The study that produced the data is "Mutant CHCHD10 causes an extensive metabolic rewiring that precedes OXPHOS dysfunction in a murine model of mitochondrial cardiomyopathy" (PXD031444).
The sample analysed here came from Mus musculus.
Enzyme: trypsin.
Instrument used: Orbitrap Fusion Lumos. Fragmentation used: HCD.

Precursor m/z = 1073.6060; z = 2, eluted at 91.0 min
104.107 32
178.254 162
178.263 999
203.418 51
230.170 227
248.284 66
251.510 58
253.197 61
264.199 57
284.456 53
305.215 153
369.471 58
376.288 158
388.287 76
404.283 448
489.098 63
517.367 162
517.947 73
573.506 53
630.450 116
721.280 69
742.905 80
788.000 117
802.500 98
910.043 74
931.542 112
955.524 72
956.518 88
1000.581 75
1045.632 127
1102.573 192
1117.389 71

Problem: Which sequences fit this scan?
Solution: [TMTpro]-VILGDELPK[TMTpro]FYDE
Estimated confidence: almost certain
Other possibilities: none close

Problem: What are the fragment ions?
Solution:
305.215: tag ion
376.288: a1
404.283: b1
517.367: b2
630.450: b3
802.500: b5
931.542: b6
955.524: internal-PK[TMTpro]FYD
1102.573: y6